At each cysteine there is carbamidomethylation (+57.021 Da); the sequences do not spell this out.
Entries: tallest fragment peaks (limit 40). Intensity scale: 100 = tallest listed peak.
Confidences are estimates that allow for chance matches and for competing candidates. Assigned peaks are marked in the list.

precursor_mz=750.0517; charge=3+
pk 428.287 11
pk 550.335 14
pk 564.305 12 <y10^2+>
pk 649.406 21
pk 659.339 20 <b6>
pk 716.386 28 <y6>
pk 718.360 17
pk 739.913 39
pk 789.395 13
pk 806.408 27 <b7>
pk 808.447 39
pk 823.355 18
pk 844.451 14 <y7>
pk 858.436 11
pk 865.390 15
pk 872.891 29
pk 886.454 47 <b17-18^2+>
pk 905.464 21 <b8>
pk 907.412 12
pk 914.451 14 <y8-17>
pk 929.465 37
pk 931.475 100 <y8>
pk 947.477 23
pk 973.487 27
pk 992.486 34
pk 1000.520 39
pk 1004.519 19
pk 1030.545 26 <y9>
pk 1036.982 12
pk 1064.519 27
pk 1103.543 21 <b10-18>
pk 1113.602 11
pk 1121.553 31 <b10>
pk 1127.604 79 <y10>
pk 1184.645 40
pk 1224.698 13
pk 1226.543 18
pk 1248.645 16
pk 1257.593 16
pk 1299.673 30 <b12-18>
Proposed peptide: KDSQTVFVSEPVSQSVAHFR (90%)
Calculated monoisotopic mass: 2247.1284 Da; Precursor mass error: +2.2 ppm; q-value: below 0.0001; Order not fixed by the main ion series: K1-V6, S9-E10, S15-R20

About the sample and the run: The study's record names Homo sapiens and Toxoplasma gondii RH. Recorded for this sample: strain: RH AP2XII-1 mAID / AP2XI-2 mAID; material: infected human foreskin fibroblast cells; genotype: AP2XII-1 and AP2XI-2 conditional double knockdown (auxin-inducible degron); treatment: indole-3-acetic acid (AP2 depletion); time: 48 h; medium: DMEM with 10% fetal bovine serum. Proteins were proteolysed with trypsin. The peptides were measured on Q Exactive HF.